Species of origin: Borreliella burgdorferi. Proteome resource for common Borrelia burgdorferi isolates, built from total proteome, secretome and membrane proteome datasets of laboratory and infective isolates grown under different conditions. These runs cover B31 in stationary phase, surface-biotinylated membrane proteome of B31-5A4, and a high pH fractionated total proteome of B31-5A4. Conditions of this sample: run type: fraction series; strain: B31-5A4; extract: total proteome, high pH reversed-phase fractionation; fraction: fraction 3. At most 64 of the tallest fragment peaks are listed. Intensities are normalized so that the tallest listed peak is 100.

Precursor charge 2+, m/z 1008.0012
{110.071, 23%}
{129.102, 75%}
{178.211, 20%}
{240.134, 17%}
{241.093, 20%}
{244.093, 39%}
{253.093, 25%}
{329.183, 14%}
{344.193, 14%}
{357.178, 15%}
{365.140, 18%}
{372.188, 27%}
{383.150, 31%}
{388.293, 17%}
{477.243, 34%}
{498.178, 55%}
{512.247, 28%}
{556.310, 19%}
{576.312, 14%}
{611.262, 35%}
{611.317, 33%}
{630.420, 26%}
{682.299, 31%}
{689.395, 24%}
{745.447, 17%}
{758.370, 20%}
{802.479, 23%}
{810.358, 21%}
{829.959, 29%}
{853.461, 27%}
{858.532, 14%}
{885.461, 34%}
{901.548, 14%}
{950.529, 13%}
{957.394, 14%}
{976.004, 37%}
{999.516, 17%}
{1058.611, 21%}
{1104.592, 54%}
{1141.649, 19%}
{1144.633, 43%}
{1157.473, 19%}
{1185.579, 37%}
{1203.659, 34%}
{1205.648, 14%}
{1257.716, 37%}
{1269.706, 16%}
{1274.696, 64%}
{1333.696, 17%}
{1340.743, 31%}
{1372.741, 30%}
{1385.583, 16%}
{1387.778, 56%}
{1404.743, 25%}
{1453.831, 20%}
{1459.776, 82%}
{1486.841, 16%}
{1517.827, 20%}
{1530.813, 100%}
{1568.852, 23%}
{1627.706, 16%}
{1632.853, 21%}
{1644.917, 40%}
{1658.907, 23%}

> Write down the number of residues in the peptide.
The peptide has 17 residues.

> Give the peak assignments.
388.293 (y3 +KIK) | 630.420 (y5 +LE) | 745.447 (y6 +D) | 858.532 (y7 +I) | 1058.611 (y9 +AE) | 1205.648 (y10 +M[Oxidation]) | 1333.696 (y11 +Q) | 1404.743 (y12 +A) | 1517.827 (y13 +L) | 1632.853 (y14 +D) | 885.461 (y15(2+) +H) | 383.150 (b3 +NMH) | 498.178 (b4 +D) | 611.262 (b5 +L) | 682.299 (b6 +A) | 810.358 (b7 +Q) | 957.394 (b8 +M[Oxidation]) | 1157.473 (b10 +AE) | 1385.583 (b12 +ID) | 1627.706 (b14 +LE) | 129.102 (y1-H2O) | 1141.649 (y10-CH4SO) | 1269.706 (y11-CH4SO) | 1340.743 (y12-CH4SO) | 1453.831 (y13-CH4SO) | 1568.852 (y14-CH4SO) | 853.461 (y15-CH4SO(2+)) | 365.140 (b3-H2O) | 976.004 (p-CH4SO(2+)) | 110.071 (Imm-H)

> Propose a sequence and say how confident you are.
NMHDLAQM[Oxidation]AEIDLEKIK (confidence 99%)

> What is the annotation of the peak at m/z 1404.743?
At m/z 1404.743: y12, corresponding to the last 12 residues (AQMAEIDLEKIK), charge 1+.

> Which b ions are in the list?
b3, b4, b5, b6, b7, b8, b10, b12 and b14.

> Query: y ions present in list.
y3, y5, y6, y7, y9, y10, y11, y12, y13, y14 and y15.

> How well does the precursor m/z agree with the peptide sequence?
Calculated m/z 1008.0005 implies an error of +0.7 ppm.